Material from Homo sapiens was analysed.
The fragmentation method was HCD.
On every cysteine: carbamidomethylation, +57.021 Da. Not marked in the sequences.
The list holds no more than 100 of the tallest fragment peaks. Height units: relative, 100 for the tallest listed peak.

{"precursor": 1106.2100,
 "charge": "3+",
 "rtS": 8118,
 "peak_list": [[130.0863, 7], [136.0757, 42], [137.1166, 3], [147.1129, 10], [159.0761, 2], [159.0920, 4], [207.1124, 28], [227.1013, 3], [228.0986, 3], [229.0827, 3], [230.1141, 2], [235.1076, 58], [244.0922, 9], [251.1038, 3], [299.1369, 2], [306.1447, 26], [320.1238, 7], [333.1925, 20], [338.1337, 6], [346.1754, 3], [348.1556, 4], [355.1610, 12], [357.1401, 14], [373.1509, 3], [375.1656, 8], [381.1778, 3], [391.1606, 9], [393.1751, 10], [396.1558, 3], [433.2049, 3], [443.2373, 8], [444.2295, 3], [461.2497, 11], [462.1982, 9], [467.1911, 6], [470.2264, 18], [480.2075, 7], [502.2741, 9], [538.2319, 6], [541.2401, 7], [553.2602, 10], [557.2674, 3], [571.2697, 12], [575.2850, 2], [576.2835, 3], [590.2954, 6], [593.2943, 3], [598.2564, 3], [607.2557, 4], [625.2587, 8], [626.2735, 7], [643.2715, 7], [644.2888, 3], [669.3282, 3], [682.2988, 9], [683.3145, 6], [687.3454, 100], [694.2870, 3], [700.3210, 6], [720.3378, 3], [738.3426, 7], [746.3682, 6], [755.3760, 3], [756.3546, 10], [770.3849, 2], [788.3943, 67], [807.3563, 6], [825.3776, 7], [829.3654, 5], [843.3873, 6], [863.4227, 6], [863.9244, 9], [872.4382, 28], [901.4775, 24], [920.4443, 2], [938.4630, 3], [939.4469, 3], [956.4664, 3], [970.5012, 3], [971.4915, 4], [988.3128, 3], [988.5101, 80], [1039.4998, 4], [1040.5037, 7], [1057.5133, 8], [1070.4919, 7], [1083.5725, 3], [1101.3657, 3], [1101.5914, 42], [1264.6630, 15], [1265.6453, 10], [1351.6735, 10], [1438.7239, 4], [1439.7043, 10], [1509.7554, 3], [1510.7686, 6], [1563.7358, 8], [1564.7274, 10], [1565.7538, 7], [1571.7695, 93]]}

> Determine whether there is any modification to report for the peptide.
No, nothing to report.

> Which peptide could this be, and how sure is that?
TGVETTTPSKQSNNKYAASSYLSLTPEQWK, 99%

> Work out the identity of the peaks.
mz,ion
687.3454,y5
988.5101,y8
788.3943,y6
235.1076,internal YA
1101.5914,y9
136.0757,imm Y
207.1124,internal YA-CO
872.4382,y15++
306.1447,internal YAA
901.4775,y7
333.1925,y2
470.2264,b5-H2O
1264.6630,y10
355.1610,internal PEQ
571.2697,b6-H2O
461.2497,y3
147.1129,y1
393.1751,internal YAAS
1265.6453,y22++
1351.6735,y11
863.9244,y15-NH3++
443.2373,y3-H2O
320.1238,internal SSY-H2O
130.0863,y1-NH3
541.2401,internal PEQW
863.4227,y15-H2O++
746.3682,y13-H2O++
590.2954,y4
338.1337,internal SSY
1438.7239,y12
971.4915,y8-NH3
159.0920,imm W
444.2295,y3-NH3
755.3760,y13++
251.1038,internal SY
1509.7554,y13
970.5012,y8-H2O
669.3282,y5-H2O
227.1013,internal PE
557.2674,b11-NH3++
1083.5725,y9-H2O
770.3849,y6-H2O
159.0761,b2
230.1141,internal AAS

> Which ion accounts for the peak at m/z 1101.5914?
m/z 1101.5914 is y9: the last 9 residues (LSLTPEQWK), charge 1+.